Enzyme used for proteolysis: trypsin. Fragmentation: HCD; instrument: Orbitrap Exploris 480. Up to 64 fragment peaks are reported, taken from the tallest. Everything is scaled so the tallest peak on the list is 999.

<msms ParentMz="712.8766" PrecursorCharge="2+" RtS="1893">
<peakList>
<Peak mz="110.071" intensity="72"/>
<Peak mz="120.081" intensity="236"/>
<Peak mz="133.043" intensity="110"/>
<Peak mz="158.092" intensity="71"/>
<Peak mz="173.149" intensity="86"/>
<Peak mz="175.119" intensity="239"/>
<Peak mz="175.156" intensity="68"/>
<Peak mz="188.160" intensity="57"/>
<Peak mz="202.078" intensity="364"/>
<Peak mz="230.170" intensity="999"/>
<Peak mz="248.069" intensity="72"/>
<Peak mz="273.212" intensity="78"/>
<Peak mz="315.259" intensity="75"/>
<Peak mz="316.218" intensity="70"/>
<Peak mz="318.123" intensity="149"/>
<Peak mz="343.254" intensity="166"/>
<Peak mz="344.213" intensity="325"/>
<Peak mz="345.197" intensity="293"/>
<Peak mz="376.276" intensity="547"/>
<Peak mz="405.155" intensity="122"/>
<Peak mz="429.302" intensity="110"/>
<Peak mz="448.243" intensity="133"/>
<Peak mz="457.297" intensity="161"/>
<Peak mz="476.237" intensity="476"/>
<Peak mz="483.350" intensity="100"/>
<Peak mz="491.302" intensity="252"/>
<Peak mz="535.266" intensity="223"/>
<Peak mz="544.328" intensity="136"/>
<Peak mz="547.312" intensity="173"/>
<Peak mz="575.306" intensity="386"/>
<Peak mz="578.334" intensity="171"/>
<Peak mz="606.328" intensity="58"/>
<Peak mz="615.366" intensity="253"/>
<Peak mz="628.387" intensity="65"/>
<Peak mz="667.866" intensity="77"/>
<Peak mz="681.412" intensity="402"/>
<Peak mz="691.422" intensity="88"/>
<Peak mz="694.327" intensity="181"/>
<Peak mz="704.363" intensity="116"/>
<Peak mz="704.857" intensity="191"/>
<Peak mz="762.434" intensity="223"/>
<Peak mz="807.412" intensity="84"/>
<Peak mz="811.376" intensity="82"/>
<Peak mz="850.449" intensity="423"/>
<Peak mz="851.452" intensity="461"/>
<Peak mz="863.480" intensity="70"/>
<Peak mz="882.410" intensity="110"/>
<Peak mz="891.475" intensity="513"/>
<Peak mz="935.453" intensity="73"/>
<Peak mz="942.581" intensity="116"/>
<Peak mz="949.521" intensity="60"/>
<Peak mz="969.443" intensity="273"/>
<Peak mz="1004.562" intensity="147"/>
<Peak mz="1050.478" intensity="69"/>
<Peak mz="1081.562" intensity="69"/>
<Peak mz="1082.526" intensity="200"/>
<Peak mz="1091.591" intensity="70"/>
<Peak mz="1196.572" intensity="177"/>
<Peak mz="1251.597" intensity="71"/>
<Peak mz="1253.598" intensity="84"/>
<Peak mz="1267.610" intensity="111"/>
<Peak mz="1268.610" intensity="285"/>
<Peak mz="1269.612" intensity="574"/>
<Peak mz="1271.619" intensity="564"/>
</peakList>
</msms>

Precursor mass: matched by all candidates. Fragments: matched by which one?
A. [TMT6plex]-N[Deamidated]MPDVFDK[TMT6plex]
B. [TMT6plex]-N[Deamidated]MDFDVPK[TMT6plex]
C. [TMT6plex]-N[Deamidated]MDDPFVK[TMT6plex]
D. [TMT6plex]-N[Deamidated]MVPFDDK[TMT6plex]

D, that is, [TMT6plex]-N[Deamidated]MVPFDDK[TMT6plex]. Count of matched b and y ions: 5 for A, 5 for B, 4 for C and 8 for D.

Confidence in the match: fairly high, 95%
Peak labels: 376.276 -> y1, 491.302 -> y2, 606.328 -> y3, 850.449 -> y5, 949.521 -> y6, 345.197 -> b1, 476.237 -> b2, 575.306 -> b3, 448.243 -> a2, 547.312 -> a3, 704.363 -> precursor-NH3++, 120.081 -> imm(F), 230.170 -> whole tag, 851.452 -> y5 isotope